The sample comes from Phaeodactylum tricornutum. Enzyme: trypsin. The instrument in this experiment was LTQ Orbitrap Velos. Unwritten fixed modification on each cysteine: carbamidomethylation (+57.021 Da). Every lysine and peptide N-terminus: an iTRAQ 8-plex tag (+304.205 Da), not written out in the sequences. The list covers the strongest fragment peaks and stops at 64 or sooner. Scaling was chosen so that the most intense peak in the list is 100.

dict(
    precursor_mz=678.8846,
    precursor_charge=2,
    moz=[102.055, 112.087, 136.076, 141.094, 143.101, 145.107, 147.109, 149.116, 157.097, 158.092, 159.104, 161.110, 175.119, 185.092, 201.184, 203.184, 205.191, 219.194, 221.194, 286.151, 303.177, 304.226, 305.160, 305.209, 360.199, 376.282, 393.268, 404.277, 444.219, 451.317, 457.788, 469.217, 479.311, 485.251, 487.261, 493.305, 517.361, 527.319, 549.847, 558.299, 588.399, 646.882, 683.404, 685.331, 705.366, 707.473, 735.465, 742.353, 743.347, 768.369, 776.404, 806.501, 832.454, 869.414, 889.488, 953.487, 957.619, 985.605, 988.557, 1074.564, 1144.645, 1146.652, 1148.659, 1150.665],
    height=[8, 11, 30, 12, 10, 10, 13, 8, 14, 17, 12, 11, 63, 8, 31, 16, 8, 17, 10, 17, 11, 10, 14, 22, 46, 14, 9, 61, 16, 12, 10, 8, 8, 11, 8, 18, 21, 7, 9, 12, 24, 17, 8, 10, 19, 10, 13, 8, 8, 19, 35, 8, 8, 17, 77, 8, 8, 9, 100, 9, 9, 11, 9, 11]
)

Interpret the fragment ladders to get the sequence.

Neutral precursor mass: 1355.755 Da, from m/z 678.8846 at charge 2+.

y series, C-terminal end first, starting from the mass of water plus a proton (19.018):
y1 175.119: +156.101 = R
y2 303.177: +128.058 = Q
y? 953.487: +650.310 = a gap of unknown composition
Delta mass, final y ion to intact peptide (MH+): 403.27 = V with the terminal +304.21

We read the b series from the N-terminus, starting from a proton (1.007):
b1 404.277: +403.270 = V with the terminal +304.21
b2 517.361: +113.084 = L/I
b3 588.399: +71.038 = A
b4 735.465: +147.066 = F
b5 806.501: +71.036 = A

The complement of y 303.177 lies 248.09 from b 806.501: possibly M(+15.99) + T (order not shown)

That gives VLAFA<gap 248.09>QR; these steps do not settle the rest. L is written for L/I.

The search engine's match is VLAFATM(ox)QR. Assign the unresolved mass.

248.09 Da is TM(ox), whose residues add up to 248.083.
Total: 1355.754 Da calculated, 1355.755 Da from the precursor.

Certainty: confident
Marked peaks: 175.12 -> y1; 303.18 -> y2; 953.49 -> y8; 404.28 -> b1; 517.36 -> b2; 588.40 -> b3; 735.47 -> b4; 806.50 -> b5; 158.09 -> y1-NH3; 286.15 -> y2-NH3; 487.26 -> y4-CH4SO; 558.30 -> y5-CH4SO; 705.37 -> y6-CH4SO; 776.40 -> y7-CH4SO; 889.49 -> y8-CH4SO; 376.28 -> a1; 707.47 -> a4; 646.88 -> p-CH4SO^2; 112.09 -> immonium R-NH3; 305.21 -> tag ion